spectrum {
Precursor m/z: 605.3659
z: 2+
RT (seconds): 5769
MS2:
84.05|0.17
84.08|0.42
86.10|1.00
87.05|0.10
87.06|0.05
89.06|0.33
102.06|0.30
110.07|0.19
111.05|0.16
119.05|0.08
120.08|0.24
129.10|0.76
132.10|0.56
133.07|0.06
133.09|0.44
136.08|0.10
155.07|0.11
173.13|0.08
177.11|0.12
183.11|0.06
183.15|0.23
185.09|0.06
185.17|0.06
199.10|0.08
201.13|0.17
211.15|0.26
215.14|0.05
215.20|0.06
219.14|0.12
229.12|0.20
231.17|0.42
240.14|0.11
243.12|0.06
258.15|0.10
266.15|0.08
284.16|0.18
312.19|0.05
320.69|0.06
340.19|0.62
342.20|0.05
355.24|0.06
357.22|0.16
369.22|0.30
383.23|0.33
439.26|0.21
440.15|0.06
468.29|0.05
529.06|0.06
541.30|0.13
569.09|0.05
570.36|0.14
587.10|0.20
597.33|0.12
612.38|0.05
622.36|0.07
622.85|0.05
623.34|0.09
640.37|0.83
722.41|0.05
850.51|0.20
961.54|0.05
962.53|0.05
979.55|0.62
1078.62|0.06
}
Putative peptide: KEPSVVPIEVL
Certainty: high
Mods: none
Matched intensity: 58%
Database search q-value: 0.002
Protein match: Integrator complex subunit 1 (INTS1, Q8N201)
Taxon: Homo sapiens
What each peak is:
mz,ion
84.05,imm(E-H2O)
84.08,imm(K-NH3)
86.10,imm(L/I)
102.06,imm(E)
132.10,y1
231.17,y2
240.14,b2-H2O
258.15,b2
266.15,internal PSV-H2O
284.16,internal PSV
320.69,b6(2+)
340.19,internal PIE
342.20,y3-H2O
369.22,b7(2+)
383.23,internal PSVV
439.26,internal VPIE
541.30,b5
570.36,y5
612.38,a6
622.36,b6-H2O
623.34,b6-NH3
640.37,b6
850.51,b8
961.54,b9-H2O
962.53,b9-NH3
979.55,b9
1078.62,b10

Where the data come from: The material is from Homo sapiens. Sample details: strain: HAP1; material: cultured cells; extract: HLA class I immunopeptides (W6/32 immunoprecipitation). Measurement was carried out with no protease digestion. These are HCD spectra acquired on Q Exactive HF.